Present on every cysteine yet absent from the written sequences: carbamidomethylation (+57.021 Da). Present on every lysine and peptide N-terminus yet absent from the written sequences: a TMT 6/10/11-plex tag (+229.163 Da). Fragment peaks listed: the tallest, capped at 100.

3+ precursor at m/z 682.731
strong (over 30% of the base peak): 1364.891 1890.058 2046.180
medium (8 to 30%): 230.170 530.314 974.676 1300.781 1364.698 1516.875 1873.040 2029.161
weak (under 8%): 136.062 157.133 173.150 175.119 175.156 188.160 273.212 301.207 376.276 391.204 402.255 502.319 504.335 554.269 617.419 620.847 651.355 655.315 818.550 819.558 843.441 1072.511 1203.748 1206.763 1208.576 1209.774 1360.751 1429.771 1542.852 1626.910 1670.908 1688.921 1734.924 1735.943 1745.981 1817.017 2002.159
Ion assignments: y1 at 376.276; y2 at 504.335; y3 at 617.419; y4 at 974.676; y6 at 1203.748; y9 at 1516.875; y11 at 1745.981; b1 at 301.207; b2 at 402.255; b3 at 530.314; b6 at 843.441; b8 at 1072.511; b9 at 1429.771; b10 at 1542.852; b11 at 1670.908; y10-H2O at 1626.910; a1 at 273.212; a3 at 502.319; precursor at 2046.180; cleaved tag at 230.170
Proposed sequence: ATQPSENDKLQK (high)
Modified residues: only the fixed ones
Explained intensity: 54%
From protein: A-kinase anchor protein 9 (AKAP9, Q99996)
Residues: 1086-1097
Taxon: Homo sapiens

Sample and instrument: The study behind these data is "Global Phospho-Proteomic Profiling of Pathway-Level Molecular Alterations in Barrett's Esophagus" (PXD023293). The sample was taken from Homo sapiens. Sample conditions: material: esophageal biopsy; multiplexed: Barrett's esophagus, paired adjacent normal and non-Barrett's control biopsies. Proteins were digested with trypsin. Acquired on Q Exactive HF-X. Fragments with a clear isotope pattern were recalculated as singly charged ions.